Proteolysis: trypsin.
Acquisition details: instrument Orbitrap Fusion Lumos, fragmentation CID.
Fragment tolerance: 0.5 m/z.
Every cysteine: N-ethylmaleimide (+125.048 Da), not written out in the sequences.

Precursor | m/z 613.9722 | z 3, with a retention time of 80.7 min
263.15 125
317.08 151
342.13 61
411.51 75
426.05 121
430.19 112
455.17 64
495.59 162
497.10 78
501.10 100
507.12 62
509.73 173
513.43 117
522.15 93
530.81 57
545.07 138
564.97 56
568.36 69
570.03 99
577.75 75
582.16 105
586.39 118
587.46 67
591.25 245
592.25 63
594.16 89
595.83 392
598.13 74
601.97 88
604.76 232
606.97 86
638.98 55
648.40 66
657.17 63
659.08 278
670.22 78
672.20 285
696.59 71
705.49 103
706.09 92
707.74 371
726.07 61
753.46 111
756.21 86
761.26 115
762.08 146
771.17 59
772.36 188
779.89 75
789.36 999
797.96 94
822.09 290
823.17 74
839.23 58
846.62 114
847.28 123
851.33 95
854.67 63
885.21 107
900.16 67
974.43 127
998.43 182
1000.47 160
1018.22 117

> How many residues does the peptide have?
Residue count: 16.

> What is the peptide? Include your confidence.
FDYALGHTLYNDLAAR
Chance of being right: 0.99
Runners-up: none found

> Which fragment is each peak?
y3 = 317.08, y4 = 430.19, y5 = 545.07, y6 = 659.08, y7 = 822.09, y7 2+ = 411.51, y12 2+ = 672.20, y13 2+ = 707.74, y14 2+ = 789.36, y15 2+ = 846.62, b3 = 426.05, b4 = 497.10, b9 = 1018.22, b10 2+ = 591.25, b11 2+ = 648.40, b12 2+ = 705.49, b13 2+ = 762.08, b14 2+ = 797.96, b9 2+ or y9-H2O 2+ = 509.73, b10-H2O 2+ or a5 = 582.16, y7 iso1 = 823.17

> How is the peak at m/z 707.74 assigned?
m/z 707.74, ion y13 2+, the last 13 residues (ALGHTLYNDLAAR), charge 2+.

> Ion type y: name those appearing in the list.
y3, y4, y5, y6, y7, y12, y13, y14 and y15.

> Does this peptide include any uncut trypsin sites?
No site was missed.

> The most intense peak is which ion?
mz=789.36; ion=y14 2+; description=the last 14 residues (YALGHTLYNDLAAR), charge 2+